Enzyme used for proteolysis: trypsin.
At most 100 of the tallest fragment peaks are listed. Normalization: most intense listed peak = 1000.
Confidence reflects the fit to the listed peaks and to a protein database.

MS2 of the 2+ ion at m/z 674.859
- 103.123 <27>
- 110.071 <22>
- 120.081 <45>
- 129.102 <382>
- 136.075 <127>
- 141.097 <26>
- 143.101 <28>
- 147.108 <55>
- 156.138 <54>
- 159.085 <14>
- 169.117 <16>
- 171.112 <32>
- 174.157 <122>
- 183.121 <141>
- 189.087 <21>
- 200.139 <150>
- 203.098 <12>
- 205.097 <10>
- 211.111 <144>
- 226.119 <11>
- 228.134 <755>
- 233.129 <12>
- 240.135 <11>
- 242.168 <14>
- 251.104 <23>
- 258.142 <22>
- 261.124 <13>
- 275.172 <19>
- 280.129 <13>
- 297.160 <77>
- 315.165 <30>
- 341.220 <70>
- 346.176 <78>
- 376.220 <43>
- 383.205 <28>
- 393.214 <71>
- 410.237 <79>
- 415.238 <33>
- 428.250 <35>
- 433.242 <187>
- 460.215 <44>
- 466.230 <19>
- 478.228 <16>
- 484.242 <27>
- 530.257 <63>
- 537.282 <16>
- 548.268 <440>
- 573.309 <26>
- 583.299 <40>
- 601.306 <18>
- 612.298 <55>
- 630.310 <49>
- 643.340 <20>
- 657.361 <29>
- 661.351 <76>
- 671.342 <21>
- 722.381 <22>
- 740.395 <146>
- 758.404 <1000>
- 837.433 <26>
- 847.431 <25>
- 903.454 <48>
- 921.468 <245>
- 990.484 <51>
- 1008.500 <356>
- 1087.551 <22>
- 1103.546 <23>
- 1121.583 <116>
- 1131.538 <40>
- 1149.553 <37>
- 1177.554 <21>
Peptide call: LNISYPIN[Deamidated]GTQK
Confidence: 99%
Formula: C60H97N15O20
Bonds covered: 9 of 11
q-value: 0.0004
Measured neutral mass: 1347.703 Da
Order taken from the database: L1-N2, Q11-K12
Peak identities: y7 at 758.404, b2 at 228.134, y5 at 548.268, y1-H2O at 129.102, y9 at 1008.500, y8 at 921.468, y4 at 433.242, a2 at 200.139, y7-H2O at 740.395, b2-NH3 at 211.111, immonium Y at 136.075, y10 at 1121.583, b4-H2O at 410.237, y6 at 661.351, b3 at 341.220, y5-H2O at 530.257, internal-PIN[Deamidated]GTQ at 612.298, y9-H2O at 990.484, y8-H2O at 903.454, y3 at 376.220, b4 at 428.250, internal-NIS at 315.165, internal-PIN[Deamidated]GT at 484.242, b5-H2O at 573.309, internal-SY at 251.104, y2-NH3 at 258.142, b6-NH3 at 671.342, y6-H2O at 643.340, y2 at 275.172, internal-NISY at 478.228, internal-YP at 261.124, internal-YP-CO at 233.129